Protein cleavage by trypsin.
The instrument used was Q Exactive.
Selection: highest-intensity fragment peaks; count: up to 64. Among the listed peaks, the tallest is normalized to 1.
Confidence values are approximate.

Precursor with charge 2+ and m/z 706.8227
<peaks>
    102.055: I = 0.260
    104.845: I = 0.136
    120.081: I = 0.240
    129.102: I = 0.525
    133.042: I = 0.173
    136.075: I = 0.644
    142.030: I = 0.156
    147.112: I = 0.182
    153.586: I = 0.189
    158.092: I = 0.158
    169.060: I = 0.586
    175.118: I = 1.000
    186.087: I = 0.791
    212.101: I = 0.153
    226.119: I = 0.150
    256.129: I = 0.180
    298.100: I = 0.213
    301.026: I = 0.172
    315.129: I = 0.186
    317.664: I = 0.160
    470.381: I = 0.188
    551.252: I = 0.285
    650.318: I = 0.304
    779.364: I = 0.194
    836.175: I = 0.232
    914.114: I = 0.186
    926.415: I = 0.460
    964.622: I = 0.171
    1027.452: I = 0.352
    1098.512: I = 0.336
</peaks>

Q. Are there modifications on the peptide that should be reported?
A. The answer is no.

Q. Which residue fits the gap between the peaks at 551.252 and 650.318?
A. The gap is 99.066, which matches valine (V), residue mass 99.068.

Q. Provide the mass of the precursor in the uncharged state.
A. A neutral mass of 1411.631 Da follows from (m/z − 1.00728) × 2.

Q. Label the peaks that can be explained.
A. y(1) 175.12, y(4) 551.25, y(5) 650.32, y(6) 779.36, y(7) 926.42, y(9) 1098.51, b(2) 186.09, b(3) 315.13, b(2)-NH3 169.06, b(3)-NH3 298.10, a(2) 158.09, imm(E) 102.06, imm(F) 120.08

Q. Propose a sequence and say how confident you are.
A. GQEATFEVFNDR (0.99)

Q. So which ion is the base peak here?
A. m/z: 175.118 | Ion: y(1) | Description: the last residue (R), charge 1+

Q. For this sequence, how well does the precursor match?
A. The deviation from the calculated m/z of 706.8257 is -4.2 ppm.